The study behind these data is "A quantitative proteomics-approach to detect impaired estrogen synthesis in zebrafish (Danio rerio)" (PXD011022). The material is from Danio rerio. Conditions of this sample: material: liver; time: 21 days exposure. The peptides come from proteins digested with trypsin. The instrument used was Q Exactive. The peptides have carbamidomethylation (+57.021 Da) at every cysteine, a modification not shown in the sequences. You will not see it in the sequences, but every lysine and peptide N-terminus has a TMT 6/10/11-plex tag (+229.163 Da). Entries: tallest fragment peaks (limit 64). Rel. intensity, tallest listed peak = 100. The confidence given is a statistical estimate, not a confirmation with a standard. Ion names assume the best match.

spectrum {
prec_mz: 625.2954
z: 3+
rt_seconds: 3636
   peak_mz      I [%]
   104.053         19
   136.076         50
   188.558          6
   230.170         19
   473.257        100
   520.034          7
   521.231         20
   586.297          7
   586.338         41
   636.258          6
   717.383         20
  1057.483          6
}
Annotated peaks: 521.231 (y3), 636.258 (y4), 473.257 (b3), 586.338 (b4), 717.383 (b5), 104.053 (M immonium), 136.076 (Y immonium), 230.170 (intact tag)
Putative peptide: GADIMYSGTIDCWR
Est. probability: 0.90
Theoretical neutral mass: 1872.8701 Da
Precursor mass error: -3.1 ppm
Backbone bonds with an ion: 5 of 13
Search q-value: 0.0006
Protein match: ADP/ATP translocase (slc25a5, Q8JHI0)
Residues: 246-259
Species: Danio rerio
Observed mass: 1872.864 Da